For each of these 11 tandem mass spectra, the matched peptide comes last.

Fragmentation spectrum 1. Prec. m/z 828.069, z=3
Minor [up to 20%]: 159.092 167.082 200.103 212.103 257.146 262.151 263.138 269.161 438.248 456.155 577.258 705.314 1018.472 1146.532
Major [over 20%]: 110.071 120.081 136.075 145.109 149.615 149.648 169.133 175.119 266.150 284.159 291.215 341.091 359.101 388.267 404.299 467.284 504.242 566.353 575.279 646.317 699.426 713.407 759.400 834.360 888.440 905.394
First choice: [iTRAQ4plex]-ETEAALEFAQTQLAEQGEESR as its M+1 isotope (confidence 0.99)
Calculated mass: 2480.1789 Da
Share of listed intensity explained: 44%
Protein: Glucose-induced degradation protein 8 homolog (Gid8, Q9D7M1)
Observed mass: 2481.185 Da (M+1 peak)
Peaks accounted for: imm F (120.081); tag ion (145.109); y1+ (175.119); y2+ (262.151); b3+ (504.242); b4+ (575.279); y5+ (577.258); b5+ (646.317); y6+ (705.314); b6+ (759.400); y7+ (834.360); b7+ (888.440); y8+ (905.394); y9+ (1018.472); y10+ (1146.532)

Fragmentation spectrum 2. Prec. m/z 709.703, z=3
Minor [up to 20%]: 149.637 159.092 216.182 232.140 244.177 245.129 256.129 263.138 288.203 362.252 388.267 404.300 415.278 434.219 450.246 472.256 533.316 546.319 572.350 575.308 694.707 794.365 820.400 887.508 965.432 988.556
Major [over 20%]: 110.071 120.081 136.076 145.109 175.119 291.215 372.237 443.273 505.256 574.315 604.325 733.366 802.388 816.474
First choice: [iTRAQ4plex]-SAMAVESFTATAPFVQIGR (confidence 0.99)
Calculated mass: 2126.0952 Da
Share of listed intensity explained: 44%
Protein: Transmembrane protein 43 (Tmem43, Q9DBS1)
Observed mass: 2126.087 Da
Specificity: one end was not made by the enzyme
Peaks accounted for: imm F (120.081); tag ion (145.109); y1+ (175.119); b1+ (232.140); b3+ (434.219); int. PFVQ (472.256); b4+ (505.256); y5+ (572.350); b5+ (604.325); b6+ (733.366); b7-H2O+ (802.388); y7+ (816.474); b7+ (820.400); y8+ (887.508); y9+ (988.556)

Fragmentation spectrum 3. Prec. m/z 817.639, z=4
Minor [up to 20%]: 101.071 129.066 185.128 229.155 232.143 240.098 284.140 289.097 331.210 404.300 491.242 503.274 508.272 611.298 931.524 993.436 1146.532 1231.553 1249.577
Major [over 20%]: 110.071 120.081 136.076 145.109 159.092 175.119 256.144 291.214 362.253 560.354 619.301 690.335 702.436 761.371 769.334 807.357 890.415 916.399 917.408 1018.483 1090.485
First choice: [iTRAQ4plex]-SVC[Carbamidomethyl]QAAEQQC[Carbamidomethyl]QSSLALLGTPWPFNC[Carbamidomethyl]NR as its M+1 isotope (confidence 0.98)
Calculated mass: 3265.5189 Da
Share of listed intensity explained: 61%
Protein: Membrane frizzled-related protein (Mfrp, Q8K480)
Observed mass: 3266.527 Da (M+1 peak)
Peaks accounted for: imm Q (101.071); imm F (120.081); tag ion (145.109); imm W (159.092); y1+ (175.119); int. LA (185.128); b1+ (232.143); int. PW-CO (256.144); int. PW (284.140); int. C[Carbamidomethyl]Q (289.097); b2+ (331.210); b3+ (491.242); b4+ (619.301); b5+ (690.335); b6+ (761.371); y6+ (807.357); b7+ (890.415); y7+ (993.436); b8+ (1018.483); y8+ (1090.485); b9+ (1146.532)

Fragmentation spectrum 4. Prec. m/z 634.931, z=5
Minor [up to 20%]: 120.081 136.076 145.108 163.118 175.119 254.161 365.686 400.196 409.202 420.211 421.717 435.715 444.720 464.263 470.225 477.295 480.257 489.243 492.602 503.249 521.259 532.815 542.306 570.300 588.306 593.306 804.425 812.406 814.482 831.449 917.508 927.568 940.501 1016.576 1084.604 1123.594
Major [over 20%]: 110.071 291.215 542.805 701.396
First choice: [iTRAQ4plex]-EQSVLLLHAC[Carbamidomethyl]AHNPTGVDPRPEQWK[iTRAQ4plex] (confidence 0.90)
Calculated mass: 3169.6335 Da
Share of listed intensity explained: 59%
Protein: Aspartate aminotransferase, mitochondrial (Got2, P05202)
Observed mass: 3169.619 Da
Specificity: one end was not made by the enzyme
Peaks accounted for: imm H (110.071); tag ion (145.108); int. PR (254.161); y1+ (291.215); int. PTGVD (470.225); y2+ (477.295); int. PRPE (480.257); b3+ (489.243); b8++ (532.815); y7++ (542.805); b4-H2O+ (570.300); b4+ (588.306); b5+ (701.396); b6+ (814.482); y5+ (831.449); b7+ (927.568); y7+ (1084.604)

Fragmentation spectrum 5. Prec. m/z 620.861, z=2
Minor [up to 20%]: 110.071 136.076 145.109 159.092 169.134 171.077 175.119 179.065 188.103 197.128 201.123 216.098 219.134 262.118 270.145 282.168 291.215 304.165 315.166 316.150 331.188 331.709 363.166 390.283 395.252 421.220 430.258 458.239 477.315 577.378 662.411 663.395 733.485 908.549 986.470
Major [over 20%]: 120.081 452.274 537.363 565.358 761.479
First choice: [iTRAQ4plex]-HLGLPVFNTV (confidence 0.99)
Calculated mass: 1239.7097 Da
Share of listed intensity explained: 78%
Protein: Succinate--CoA ligase [ADP/GDP-forming] subunit alpha, mitochondrial (Suclg1, Q9WUM5)
Observed mass: 1239.707 Da
Specificity: one end was not made by the enzyme
Peaks accounted for: imm H (110.071); imm F (120.081); tag ion (145.109); int. PV-CO (169.134); int. NT-CO (188.103); int. PV (197.128); y2-H2O+ (201.123); int. NT (216.098); y2+ (219.134); int. FN (262.118); b1+ (282.168); y3-H2O+ (315.166); y3-NH3+ (316.150); b5++ (331.709); int. FNT (363.166); b2+ (395.252); b3+ (452.274); int. PVFN (458.239); a4+ (537.363); b4+ (565.358); b5+ (662.411); a6+ (733.485); b6+ (761.479); b7+ (908.549)

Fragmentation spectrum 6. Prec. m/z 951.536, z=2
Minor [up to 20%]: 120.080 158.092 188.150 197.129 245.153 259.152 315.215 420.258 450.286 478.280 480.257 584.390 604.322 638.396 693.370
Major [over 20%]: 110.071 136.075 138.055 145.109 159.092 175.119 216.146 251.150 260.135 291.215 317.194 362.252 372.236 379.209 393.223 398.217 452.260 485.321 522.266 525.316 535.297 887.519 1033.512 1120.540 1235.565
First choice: [iTRAQ4plex]-FSVGSASPSSVLLYAK[iTRAQ4plex] as its M+1 isotope (confidence 0.99)
Calculated mass: 1900.0549 Da
Share of listed intensity explained: 39%
Protein: Dihydroxyacetone phosphate acyltransferase (Gnpat, P98192)
Observed mass: 1901.057 Da (M+1 peak)
Peaks accounted for: imm F (120.080); imm Y (136.075); tag ion (145.109); y1+ (291.215); y2+ (362.252); b2+ (379.209); a3+ (450.286); b3+ (478.280); y3+ (525.316); b4+ (535.297); b5-H2O+ (604.322); y4+ (638.396); b6+ (693.370); b10-H2O+ (1033.512)

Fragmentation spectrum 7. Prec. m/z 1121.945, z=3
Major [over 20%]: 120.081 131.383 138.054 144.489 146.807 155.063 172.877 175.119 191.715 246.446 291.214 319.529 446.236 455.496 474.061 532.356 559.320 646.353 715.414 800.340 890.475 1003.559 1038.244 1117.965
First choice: [iTRAQ4plex]-TAELSPFIVFIAPTDQGTQTEALQQLQK[iTRAQ4plex] as its M+1 isotope (confidence 0.85)
Calculated mass: 3361.8013 Da
Share of listed intensity explained: 48%
Protein: 55 kDa erythrocyte membrane protein (Mpp1, P70290)
Observed mass: 3362.813 Da (M+1 peak)
Peaks accounted for: imm F (120.081); y1+ (291.214); b3+ (446.236); y3+ (532.356); b4+ (559.320); b5+ (646.353); b7+ (890.475); b8+ (1003.559)

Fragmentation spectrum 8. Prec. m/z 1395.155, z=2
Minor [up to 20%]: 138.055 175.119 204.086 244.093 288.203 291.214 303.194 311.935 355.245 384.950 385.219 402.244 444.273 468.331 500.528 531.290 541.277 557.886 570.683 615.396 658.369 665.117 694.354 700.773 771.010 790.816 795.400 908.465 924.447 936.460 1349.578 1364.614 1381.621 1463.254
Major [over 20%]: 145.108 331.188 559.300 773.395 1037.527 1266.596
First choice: [iTRAQ4plex]-WIDVDYPSSSIN[Deamidated]GGDIETYENIR as its M+1 isotope (confidence 0.90)
Calculated mass: 2787.2997 Da
Share of listed intensity explained: 85%
Protein: Mucin-2 (Muc5b, E9Q5I3)
Observed mass: 2788.295 Da (M+1 peak)
Peaks accounted for: tag ion (145.108); y1+ (175.119); int. EN (244.093); y2+ (288.203); a1+ (303.194); b1+ (331.188); y3-NH3+ (385.219); y3+ (402.244); b2+ (444.273); y4+ (531.290); b3+ (559.300); b4+ (658.369); y5+ (694.354); b5+ (773.395); y6+ (795.400); a6+ (908.465); y7+ (924.447); b6+ (936.460); y8+ (1037.527); y11+ (1266.596); y12+ (1381.621)

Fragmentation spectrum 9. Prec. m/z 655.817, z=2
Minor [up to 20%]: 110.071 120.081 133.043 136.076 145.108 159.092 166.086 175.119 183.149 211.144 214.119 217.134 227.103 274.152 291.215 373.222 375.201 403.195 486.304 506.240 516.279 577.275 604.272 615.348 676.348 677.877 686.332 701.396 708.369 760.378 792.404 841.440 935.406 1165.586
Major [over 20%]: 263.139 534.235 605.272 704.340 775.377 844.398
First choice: [iTRAQ4plex]-EEMAVAC[Carbamidomethyl]LPF (confidence 0.99)
Calculated mass: 1309.6168 Da
Share of listed intensity explained: 75%
Protein: Insulin-like peptide INSL6 (Insl6, Q9QY05)
Observed mass: 1309.619 Da
Specificity: one end was not made by the enzyme
Peaks accounted for: imm F (120.081); imm C(cam) (133.043); tag ion (145.108); y1+ (166.086); int. LP-CO (183.149); int. LP (211.144); y2+ (263.139); b1+ (274.152); a2+ (375.201); b2+ (403.195); a3+ (506.240); b3+ (534.235); a4+ (577.275); b4+ (605.272); a5+ (676.348); b5-H2O+ (686.332); b5+ (704.340); b6+ (775.377); b7+ (935.406)

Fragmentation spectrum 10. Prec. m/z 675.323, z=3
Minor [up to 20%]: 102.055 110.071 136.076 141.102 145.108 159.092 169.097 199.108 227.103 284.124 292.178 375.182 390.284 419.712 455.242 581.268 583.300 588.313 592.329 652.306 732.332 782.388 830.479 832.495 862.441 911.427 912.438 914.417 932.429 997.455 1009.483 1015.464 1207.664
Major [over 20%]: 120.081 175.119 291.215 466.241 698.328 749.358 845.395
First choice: [iTRAQ4plex]-FYQDFSTEIPADYQR (confidence 0.99)
Calculated mass: 2022.9445 Da
Share of listed intensity explained: 74%
Protein: Secretory carrier-associated membrane protein 2 (Scamp2, Q9ERN0)
Observed mass: 2022.947 Da
Specificity: one end was not made by the enzyme
Peaks accounted for: imm E (102.055); imm F (120.081); imm Y (136.076); int. PA-CO (141.102); tag ion (145.108); int. PA (169.097); y1+ (175.119); int. PAD (284.124); b1+ (292.178); y6++ (375.182); b2+ (455.242); y3+ (466.241); y4+ (581.268); b3+ (583.300); y5+ (652.306); b4+ (698.328); y6-NH3+ (732.332); y6+ (749.358); b5+ (845.395); y7+ (862.441); b6-H2O+ (914.417); b6+ (932.429); b7-H2O+ (1015.464)

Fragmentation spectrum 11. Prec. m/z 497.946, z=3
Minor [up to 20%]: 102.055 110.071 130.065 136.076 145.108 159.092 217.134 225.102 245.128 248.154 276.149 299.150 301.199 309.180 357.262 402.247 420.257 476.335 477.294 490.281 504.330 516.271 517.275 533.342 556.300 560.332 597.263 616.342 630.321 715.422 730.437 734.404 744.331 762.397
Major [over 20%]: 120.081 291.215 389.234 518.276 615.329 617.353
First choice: [iTRAQ4plex]-MIEPFLGT[Dehydrated]WK[iTRAQ4plex] (confidence 0.90)
Calculated mass: 1490.8199 Da
Share of listed intensity explained: 78%
Observed mass: 1490.816 Da
Peaks accounted for: imm E (102.055); imm F (120.081); tag ion (145.108); imm W (159.092); int. PF-CO (217.134); int. PF (245.128); a1+ (248.154); b1+ (276.149); y1+ (291.215); y4++ (309.180); b2+ (389.234); y2+ (477.294); a3+ (490.281); b3+ (518.276); y3+ (560.332); b4+ (615.329); y4+ (617.353); y5+ (730.437); a5+ (734.404); b5+ (762.397)

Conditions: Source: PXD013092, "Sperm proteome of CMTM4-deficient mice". The sample comes from Mus musculus. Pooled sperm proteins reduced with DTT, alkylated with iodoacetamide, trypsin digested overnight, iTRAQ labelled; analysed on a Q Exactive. Experimental condition: material: sperm; itraq mix: Cmtm4 knockout and wild type. Protease: trypsin. The instrument in this experiment was Q Exactive.